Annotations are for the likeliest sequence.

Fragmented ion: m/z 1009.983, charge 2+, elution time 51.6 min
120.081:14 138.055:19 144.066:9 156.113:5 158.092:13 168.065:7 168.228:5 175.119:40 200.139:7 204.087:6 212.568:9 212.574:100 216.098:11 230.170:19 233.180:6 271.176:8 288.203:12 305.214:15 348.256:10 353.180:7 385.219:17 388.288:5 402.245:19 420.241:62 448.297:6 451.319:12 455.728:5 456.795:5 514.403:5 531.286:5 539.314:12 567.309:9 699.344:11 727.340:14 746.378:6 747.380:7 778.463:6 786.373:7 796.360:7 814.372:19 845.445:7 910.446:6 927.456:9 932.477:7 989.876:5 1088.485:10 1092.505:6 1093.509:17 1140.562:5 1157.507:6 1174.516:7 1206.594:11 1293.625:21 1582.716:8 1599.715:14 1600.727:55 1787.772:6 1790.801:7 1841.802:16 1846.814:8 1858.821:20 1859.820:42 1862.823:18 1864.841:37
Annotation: F immonium = 120.081, y(1)-NH3 = 158.092, y(1) = 175.119, y(2)-NH3 = 271.176, y(2) = 288.203, intact tag = 305.214, y(3)-NH3 = 385.219, y(3) = 402.245, b(1) = 420.241, y(4) = 531.286, a(2) = 539.314, b(2) = 567.309, a(3) = 699.344, b(3) = 727.340, y(6) = 746.378, a(4) = 786.373, b(4)-H2O = 796.360, b(4) = 814.372, y(7) = 845.445, b(5) = 927.456, y(8) = 932.477, y(9) = 1092.505, b(7) = 1174.516, y(13) = 1599.715
Sequence: (tmtpro)-DFC(cam)SLC(cam)SVSQENLR - 99%
Modifications: a TMTpro tag on the N-terminus, carbamidomethylation on C3 and carbamidomethylation on C6 | Molecular formula: C77[13C]7H136N22[15N]2O29S2 | Backbone bonds with an ion: 12 of 13 | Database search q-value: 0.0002 | Stretches of unproven order: S9-Q10

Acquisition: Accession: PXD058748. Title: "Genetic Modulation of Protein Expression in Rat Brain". The sample under study is from Rattus norvegicus. Conditions of this sample: material: whole brain. Digestion enzyme: trypsin. Measured on Orbitrap Fusion (HCD).